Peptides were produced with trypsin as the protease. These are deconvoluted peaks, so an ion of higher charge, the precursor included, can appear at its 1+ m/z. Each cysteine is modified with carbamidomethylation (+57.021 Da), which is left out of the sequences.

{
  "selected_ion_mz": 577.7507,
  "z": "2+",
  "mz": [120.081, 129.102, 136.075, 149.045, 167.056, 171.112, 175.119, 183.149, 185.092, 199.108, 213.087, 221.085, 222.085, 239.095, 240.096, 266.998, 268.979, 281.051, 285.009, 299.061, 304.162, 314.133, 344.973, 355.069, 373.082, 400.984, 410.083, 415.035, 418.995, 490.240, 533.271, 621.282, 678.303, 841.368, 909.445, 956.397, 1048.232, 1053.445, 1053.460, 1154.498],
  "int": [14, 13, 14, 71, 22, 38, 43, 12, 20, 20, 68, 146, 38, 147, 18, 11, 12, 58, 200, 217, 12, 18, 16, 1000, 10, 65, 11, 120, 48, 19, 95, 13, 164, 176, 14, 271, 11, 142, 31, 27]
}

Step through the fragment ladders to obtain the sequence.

Taking the precursor at m/z 577.7507 with its charge of 2+, we get a neutral mass of 1153.487 Da.

y ladder, read from the C-terminal end, beginning with water plus a proton (19.018):
y1 175.119: +156.101 = R
y2 304.162: +129.043 = E
y3 490.240: +186.078 = W
y4 621.282: +131.042 = M
y5 678.303: +57.021 = G
y6 841.368: +163.065 = Y
y7 956.397: +115.029 = D
y8 1053.445: +97.048 = P
From the final y ion to the whole peptide (MH+): 101.05 = T

The b ladder begins at 1.007 (a proton) and is read from the N-terminus:
b2 199.108: +198.101 = a mass that would fit P + T
b3 314.133: +115.025 = D

This spectrum was matched to TPDYGMWER, which has a computed mass of 1153.486 Da.

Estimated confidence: 99%
Interpreted peaks:
  175.119 y1
  304.162 y2
  490.240 y3
  621.282 y4
  678.303 y5
  841.368 y6
  956.397 y7
  1053.445 y8
  199.108 b2
  314.133 b3
  171.112 a2
  1154.498 precursor
  136.075 imm Y